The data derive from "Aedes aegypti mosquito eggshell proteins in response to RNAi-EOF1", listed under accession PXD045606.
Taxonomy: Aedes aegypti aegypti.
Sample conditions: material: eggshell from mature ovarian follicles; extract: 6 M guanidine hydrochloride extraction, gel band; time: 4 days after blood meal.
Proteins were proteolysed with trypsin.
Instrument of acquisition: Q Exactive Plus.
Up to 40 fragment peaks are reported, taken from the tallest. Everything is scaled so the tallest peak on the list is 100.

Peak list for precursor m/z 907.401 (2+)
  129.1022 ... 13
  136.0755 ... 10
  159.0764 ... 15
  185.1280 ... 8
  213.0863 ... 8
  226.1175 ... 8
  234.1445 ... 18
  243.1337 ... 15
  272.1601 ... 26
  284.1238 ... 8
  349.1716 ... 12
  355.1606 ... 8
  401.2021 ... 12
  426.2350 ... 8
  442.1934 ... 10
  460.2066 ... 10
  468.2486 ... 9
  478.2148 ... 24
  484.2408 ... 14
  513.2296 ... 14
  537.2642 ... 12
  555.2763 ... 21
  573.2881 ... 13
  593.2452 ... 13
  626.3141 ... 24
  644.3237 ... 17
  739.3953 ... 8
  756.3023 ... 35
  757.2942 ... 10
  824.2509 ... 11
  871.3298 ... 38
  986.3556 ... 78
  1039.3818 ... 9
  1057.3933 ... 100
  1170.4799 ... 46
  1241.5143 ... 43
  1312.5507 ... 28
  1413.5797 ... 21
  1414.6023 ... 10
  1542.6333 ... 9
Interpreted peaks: 234.1445 [y2+], 349.1716 [y3+], 478.2148 [y4+], 593.2452 [y5+], 756.3023 [y6+], 871.3298 [y7+], 986.3556 [y8+], 1057.3933 [y9+], 1170.4799 [y10+], 1241.5143 [y11+], 1312.5507 [y12+], 1542.6333 [y14+], 159.0764 [b2+], 272.1601 [b3+], 401.2021 [b4+], 573.2881 [b6+], 644.3237 [b7+], 129.1022 [y1-H2O+], 460.2066 [y4-H2O+], 1039.3818 [y9-H2O+], 484.2408 [b5-H2O+], 555.2763 [b6-H2O+], 626.3141 [b7-H2O+], 739.3953 [b8-H2O+], 185.1280 [int(AI)], 243.1337 [int(IE)], 136.0755 [imm Y]
Sequences that fit:
1) SAIETAALADDYDEDSK | 99%
Chemical formula: C75H116N18O34 | Matched intensity: 83% | Order not fixed by the main ion series: S1-A2, S16-K17